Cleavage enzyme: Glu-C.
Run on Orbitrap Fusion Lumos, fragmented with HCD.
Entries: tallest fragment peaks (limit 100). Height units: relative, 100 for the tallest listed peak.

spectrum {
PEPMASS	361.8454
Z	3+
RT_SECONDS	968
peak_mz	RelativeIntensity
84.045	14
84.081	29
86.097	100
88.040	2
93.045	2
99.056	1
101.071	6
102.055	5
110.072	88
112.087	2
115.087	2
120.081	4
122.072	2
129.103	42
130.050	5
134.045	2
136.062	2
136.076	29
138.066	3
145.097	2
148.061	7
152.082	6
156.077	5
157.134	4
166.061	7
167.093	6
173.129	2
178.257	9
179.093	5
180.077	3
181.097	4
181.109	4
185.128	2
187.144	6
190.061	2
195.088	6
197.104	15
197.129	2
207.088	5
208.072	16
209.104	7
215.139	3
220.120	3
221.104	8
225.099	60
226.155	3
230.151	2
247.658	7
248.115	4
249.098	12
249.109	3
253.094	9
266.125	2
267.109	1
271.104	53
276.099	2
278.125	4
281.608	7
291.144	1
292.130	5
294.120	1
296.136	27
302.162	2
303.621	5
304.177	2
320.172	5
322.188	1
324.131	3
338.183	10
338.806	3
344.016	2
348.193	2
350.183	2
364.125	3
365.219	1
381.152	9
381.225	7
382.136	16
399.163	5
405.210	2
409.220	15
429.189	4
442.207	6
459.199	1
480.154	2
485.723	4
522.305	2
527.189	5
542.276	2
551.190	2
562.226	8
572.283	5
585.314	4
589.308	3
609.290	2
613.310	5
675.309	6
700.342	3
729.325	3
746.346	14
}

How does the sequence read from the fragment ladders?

The neutral mass calculated from the precursor m/z 361.8454 and charge 3+ is 1082.514 Da.

y-ion series, C-terminus onward, starting at 19.018 (water plus a proton):
y1 134.045: +115.027 = D
y2 271.104: +137.059 = H
y3 399.163: +128.059 = Q
y4 562.226: +163.063 = Y
y5 675.309: +113.083 = L/I
y6 746.346: +71.037 = A
Last y ion to whole peptide (MH+): 337.18 = a gap, not read here

From the N-terminus, the b series, with one proton (1.007) as its origin:
b? 338.183: +337.176 = a gap, not read here
b? 409.220: +71.037 = A
b? 522.305: +113.085 = L/I

These steps get as far as [gap 337.176]ALYQHD, leaving the gaps open. Any L could be I.

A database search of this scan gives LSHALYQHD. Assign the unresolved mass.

Gap 337.176 -> LSH (337.175)
Peptide mass: 1082.515 Da (calculated).

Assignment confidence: confident
Identified fragments:
84.045 immonium Q-NH3
86.097 immonium L/I
88.040 immonium D
101.071 immonium Q
110.072 immonium H
134.045 y1
136.076 immonium Y
157.134 int. AL-CO
173.129 a2
181.109 int. HA-CO
185.128 int. AL
197.104 int. SH-CO
207.088 int. SH-H2O
209.104 int. HA
225.099 int. SH
253.094 y2-H2O
266.125 int. QH
271.104 y2
278.125 int. SHA-H2O
292.130 int. YQ
296.136 int. SHA
320.172 b3-H2O
322.188 int. HAL
338.183 b3
348.193 int. ALY
381.152 y3-H2O
381.225 a4
382.136 y3-NH3
399.163 y3
405.210 int. LYQ
409.220 b4
429.189 int. YQH
442.207 y7(2+)
485.723 y8(2+)
522.305 b5
542.276 int. LYQH
562.226 y4
675.309 y5
729.325 y6-NH3
746.346 y6